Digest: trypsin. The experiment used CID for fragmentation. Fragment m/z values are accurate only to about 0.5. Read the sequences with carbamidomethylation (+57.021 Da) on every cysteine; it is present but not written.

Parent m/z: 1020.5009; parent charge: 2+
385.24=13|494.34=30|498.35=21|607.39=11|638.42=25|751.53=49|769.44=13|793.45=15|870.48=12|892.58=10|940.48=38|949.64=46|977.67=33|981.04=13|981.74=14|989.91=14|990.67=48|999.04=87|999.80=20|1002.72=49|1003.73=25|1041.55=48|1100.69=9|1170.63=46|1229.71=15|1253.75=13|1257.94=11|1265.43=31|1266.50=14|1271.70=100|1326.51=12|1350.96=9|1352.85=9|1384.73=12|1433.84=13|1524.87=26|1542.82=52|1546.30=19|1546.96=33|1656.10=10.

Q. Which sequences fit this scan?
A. [+43.0058]-VNQIGTLTETFDAIEM[+15.9949]AK
Reliability: 0.85
Could also be: anything else - 0.15

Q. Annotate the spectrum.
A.
mz,ion
385.24,b3
494.34,y4
498.35,b4
607.39,y5
638.42,b6-H2O
751.53,b7-H2O
769.44,b7
793.45,y7
870.48,b8
892.58,y16^2+
940.48,y8
949.64,y17^2+
1041.55,y9
1100.69,b10
1170.63,y10
1229.71,b11-H2O
1271.70,y11
1384.73,y12
1433.84,b13
1524.87,y14-H2O
1542.82,y14
1546.96,b14